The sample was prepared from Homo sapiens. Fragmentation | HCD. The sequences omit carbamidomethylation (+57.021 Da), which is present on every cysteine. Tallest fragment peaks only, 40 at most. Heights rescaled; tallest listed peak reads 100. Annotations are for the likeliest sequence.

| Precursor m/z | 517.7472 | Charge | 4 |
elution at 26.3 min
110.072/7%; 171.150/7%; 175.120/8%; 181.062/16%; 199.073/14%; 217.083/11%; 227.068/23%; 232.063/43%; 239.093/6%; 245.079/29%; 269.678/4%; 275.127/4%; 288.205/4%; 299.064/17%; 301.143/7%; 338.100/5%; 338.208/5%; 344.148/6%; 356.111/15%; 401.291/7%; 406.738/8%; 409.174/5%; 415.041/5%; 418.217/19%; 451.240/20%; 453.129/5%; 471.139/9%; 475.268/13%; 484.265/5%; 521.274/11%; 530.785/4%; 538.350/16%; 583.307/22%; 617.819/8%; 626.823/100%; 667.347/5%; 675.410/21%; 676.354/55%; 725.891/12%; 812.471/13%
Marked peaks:
175.120: y1 +R
288.205: y2 +L
401.291: y3 +I
538.350: y4 +H
269.678: y4^2+
675.410: y5 +H
338.208: y5^2+
812.471: y6 +H
406.738: y6^2+
475.268: y7^2+ +H
583.307: y9^2+ +SE
626.823: y10^2+ +S
418.217: y10^3+
676.354: y11^2+ +V
451.240: y11^3+
725.891: y12^2+ +V
484.265: y12^3+
245.079: b2 +ED
530.785: y8-H2O^2+
617.819: y10-H2O^2+
667.347: y11-H2O^2+
227.068: b2-H2O
356.111: b3-H2O
471.139: b4-H2O
217.083: a2
275.127: int. HH
344.148: int. DEV
110.072: Imm-H
Peptide call: EDEDEVVSSEHHHHILR 99%
Modifications: none; Mass error: +9.2 ppm; Share of listed intensity explained: 76%; Bond coverage: 12 of 16; Neutral mass: 2066.960 Da; Order not fixed by the main ion series: E1-D2, E3-E5, S9-E10